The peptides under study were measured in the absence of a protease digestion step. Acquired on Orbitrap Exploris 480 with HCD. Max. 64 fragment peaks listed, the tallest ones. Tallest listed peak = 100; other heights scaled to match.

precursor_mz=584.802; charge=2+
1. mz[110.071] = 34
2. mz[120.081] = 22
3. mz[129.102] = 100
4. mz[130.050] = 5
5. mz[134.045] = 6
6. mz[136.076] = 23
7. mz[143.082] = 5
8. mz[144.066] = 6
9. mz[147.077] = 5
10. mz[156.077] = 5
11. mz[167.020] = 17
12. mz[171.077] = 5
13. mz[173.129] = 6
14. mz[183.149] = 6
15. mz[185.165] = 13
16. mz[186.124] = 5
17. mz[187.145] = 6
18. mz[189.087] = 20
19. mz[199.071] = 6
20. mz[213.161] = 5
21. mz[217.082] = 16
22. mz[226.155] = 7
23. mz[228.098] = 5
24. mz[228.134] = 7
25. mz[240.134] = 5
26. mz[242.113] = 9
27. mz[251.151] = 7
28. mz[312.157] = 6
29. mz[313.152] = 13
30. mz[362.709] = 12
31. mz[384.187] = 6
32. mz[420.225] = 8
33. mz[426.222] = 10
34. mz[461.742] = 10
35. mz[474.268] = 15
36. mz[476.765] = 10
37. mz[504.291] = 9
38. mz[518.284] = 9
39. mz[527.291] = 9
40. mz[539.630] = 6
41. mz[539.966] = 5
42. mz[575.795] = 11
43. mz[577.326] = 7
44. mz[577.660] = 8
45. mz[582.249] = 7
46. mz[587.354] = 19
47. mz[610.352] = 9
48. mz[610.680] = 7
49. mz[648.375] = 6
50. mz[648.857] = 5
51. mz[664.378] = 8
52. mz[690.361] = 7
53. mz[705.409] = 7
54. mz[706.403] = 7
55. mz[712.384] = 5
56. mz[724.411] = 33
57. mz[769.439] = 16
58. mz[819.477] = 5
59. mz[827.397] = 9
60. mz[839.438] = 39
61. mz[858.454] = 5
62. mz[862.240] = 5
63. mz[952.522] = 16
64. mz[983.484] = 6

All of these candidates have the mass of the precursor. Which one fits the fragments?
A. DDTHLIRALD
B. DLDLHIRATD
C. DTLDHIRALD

C (DTLDHIRALD). The b and y ion matches total 8 for A, 4 for B and 15 for C.

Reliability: very strong
Fragment matches: y1 +D (134.045), y4 +RAL (474.268), y5 +I (587.354), y6 +H (724.411), y6 2+ (362.709), y7 +D (839.438), y7 2+ (420.225), y8 +L (952.522), y8 2+ (476.765), y9 2+ +T (527.291), b2 +DT (217.082), b5 +LDH (582.249), b7 2+ +IR (426.222), b8 2+ +A (461.742), b9 2+ +L (518.284), y6-H2O (706.403), b2-H2O (199.071), b3-H2O (312.157), a2 (189.087), precursor-H2O 2+ (575.795), internal HI (251.151), H immonium (110.071)